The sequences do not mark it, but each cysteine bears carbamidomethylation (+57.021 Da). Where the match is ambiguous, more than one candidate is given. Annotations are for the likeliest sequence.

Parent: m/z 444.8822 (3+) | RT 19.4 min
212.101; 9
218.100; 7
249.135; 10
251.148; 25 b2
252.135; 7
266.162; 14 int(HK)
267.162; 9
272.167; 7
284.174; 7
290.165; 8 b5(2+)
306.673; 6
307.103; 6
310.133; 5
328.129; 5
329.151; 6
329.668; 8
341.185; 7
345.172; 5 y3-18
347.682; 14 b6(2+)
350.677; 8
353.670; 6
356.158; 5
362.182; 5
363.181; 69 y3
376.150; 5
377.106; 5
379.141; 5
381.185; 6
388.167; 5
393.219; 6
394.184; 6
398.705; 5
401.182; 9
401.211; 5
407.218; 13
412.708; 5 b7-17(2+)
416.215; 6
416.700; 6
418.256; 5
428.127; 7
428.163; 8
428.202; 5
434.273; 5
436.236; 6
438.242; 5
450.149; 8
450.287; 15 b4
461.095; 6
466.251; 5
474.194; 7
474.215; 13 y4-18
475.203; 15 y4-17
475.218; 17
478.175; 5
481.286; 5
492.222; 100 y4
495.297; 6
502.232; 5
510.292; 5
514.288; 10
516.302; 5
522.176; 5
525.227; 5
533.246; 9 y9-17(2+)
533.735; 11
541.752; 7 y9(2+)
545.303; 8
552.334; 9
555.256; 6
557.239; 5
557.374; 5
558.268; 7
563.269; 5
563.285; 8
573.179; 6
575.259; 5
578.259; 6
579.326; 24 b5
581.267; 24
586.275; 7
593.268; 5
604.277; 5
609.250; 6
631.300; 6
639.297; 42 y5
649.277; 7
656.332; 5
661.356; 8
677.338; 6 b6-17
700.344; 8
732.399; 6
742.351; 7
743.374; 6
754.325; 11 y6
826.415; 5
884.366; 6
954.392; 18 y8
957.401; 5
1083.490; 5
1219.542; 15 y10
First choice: LHKAEDFEGMR, probability 99%
Chemical formula: C57H89N17O18S
Precursor mass error: -3.3 ppm
Share of listed intensity explained: 43%
Bond coverage: 8 of 10
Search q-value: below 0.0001
Species: Caulobacter vibrioides
Neutral mass: 1331.625 Da
Residues whose order the peaks leave open: G9-R11

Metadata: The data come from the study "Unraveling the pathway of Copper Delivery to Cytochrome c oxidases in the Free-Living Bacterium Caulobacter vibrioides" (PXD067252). Sampled organism(s): Caulobacter vibrioides NA1000. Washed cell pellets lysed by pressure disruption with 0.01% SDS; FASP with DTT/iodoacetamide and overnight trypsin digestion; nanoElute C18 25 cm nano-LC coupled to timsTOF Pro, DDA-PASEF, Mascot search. Sample conditions: strain: NA1000; material: whole cells. The proteins were cleaved with trypsin. Acquisition was done on timsTOF Pro.